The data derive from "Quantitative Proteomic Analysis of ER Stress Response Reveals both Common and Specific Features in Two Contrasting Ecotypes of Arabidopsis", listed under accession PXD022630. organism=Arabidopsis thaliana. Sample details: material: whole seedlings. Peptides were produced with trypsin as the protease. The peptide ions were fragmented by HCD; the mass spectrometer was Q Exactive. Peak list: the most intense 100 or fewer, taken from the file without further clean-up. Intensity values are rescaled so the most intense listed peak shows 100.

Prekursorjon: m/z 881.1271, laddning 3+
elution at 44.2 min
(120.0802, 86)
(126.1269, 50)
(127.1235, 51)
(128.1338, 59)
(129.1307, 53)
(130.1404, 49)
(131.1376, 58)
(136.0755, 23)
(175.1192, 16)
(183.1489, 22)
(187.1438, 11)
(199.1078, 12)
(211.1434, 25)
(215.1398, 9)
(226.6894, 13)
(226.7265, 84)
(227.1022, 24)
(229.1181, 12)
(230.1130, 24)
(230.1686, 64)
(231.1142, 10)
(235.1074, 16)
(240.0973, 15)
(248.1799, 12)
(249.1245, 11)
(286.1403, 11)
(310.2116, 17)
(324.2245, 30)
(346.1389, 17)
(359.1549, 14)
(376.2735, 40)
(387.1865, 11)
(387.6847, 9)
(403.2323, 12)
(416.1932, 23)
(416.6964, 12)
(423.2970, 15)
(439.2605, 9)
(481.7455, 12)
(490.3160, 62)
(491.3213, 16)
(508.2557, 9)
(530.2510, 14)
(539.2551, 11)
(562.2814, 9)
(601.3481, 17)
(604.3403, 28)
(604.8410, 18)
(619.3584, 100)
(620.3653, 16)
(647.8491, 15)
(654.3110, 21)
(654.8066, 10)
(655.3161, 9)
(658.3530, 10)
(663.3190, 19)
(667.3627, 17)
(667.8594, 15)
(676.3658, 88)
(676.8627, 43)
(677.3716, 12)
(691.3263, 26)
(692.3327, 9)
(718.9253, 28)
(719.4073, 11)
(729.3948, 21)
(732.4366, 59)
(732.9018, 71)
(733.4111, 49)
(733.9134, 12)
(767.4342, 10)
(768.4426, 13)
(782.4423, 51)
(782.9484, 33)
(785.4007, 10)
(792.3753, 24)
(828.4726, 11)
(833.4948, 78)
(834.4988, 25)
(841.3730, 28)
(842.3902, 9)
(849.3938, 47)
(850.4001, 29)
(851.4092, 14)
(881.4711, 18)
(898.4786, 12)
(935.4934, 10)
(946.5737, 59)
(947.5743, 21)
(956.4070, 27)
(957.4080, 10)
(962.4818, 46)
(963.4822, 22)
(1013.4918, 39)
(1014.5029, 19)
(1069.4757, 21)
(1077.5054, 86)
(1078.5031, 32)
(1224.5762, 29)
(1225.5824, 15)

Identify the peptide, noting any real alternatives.
[+229.1629]-M[+15.9949]ANETGLDFTEQIITLENK[+229.1629] 99%

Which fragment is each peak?
376.2735: y1 | 490.3160: y2 | 619.3584: y3 | 732.4366: y4 | 833.4948: y5 | 946.5737: y6 | 562.2814: b3 | 691.3263: b4 | 792.3753: b5 | 849.3938: b6 | 962.4818: b7 | 1077.5054: b8 | 1224.5762: b9 | 601.3481: y3-H2O | 785.4007: b6-CH4SO | 898.4786: b7-CH4SO | 286.1403: internal-GLD | 359.1549: internal-TEQ | 387.1865: internal-TGLD | 120.0802: F immonium | 230.1686: whole tag | 126.1269: reporter | 127.1235: reporter | 128.1338: reporter | 129.1307: reporter | 130.1404: reporter | 131.1376: reporter | 491.3213: y2 isotope | 620.3653: y3 isotope | 692.3327: b4 isotope | 834.4988: y5 isotope | 850.4001: b6 isotope | 851.4092: b6 2nd isotope | 947.5743: y6 isotope | 963.4822: b7 isotope | 1078.5031: b8 isotope | 1225.5824: b9 isotope

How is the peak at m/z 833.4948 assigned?
m/z 833.4948 is due to y5, that is, the last 5 residues (TLENK), charge 1+.